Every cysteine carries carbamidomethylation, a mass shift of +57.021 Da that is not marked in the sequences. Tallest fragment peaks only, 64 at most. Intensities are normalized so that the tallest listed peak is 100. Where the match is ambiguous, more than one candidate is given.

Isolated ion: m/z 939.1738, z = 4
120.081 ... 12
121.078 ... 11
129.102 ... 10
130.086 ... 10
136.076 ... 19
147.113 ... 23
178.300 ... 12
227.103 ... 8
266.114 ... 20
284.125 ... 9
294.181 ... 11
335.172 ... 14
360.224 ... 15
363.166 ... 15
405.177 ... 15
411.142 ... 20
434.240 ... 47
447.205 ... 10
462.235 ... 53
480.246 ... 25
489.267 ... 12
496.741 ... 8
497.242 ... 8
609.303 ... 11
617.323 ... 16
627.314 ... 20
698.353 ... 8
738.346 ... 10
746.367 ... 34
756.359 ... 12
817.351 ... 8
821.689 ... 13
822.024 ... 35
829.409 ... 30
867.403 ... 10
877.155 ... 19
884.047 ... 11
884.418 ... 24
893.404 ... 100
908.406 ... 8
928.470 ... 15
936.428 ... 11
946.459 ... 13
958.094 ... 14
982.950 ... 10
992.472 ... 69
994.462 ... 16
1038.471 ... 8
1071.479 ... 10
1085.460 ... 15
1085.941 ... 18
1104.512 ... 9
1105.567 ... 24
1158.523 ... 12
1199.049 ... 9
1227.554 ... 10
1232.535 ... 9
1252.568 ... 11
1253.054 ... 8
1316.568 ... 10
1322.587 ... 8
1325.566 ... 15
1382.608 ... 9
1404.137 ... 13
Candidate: EGPPVFEQPEM[Oxidation]TYEKLM[Oxidation]EYGNM[Oxidation]LVM[Oxidation]EQENVK (prob. 99%)
Modifications: oxidation on M11, oxidation on M17, oxidation on M22 and oxidation on M25
Molecular formula: C162H249N37O57S4
Calculated monoisotopic mass: 3752.6606 Da
Error: +1.5 ppm
Matched intensity: 58%
Bond coverage: 13 of 30
Neutral mass: 3752.666 Da
Residues the ladder does not order: E1-P3, P4-V5, P9-E10, M11-L23, N29-V30
Labelled peaks:
y1: 147.113
y3: 360.224
y4: 489.267
y5: 617.323
y6: 746.367
y7: 893.404
y7++: 447.205
y8: 992.472
y8++: 496.741
y21++: 1322.587
b3: 284.125
b5: 480.246
b6: 627.314
b7: 756.359
b8: 884.418
y1-H2O: 129.102
y1-NH3: 130.086
y7-CH4SO: 829.409
y8-CH4SO: 928.470
b3-H2O: 266.114
b4-H2O: 363.166
b5-H2O: 462.235
b6-H2O: 609.303
b7-H2O: 738.346
int. PE: 227.103
int. PPV: 294.181
int. FEQ: 405.177
int. PPVFEQ: 698.353
immonium F: 120.081
immonium Y: 136.076
y8++ isotope: 497.242

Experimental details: Sample organism: Arabidopsis thaliana. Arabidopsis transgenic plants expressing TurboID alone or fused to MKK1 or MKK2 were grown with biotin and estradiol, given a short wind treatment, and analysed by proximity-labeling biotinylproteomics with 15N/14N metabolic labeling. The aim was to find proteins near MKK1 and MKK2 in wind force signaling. Conditions of this sample: material: aerial parts; treatment: wind 4 m/s for 5 min; genotype: MKK1-TurboID transgenic. Spectra from Orbitrap Fusion Lumos.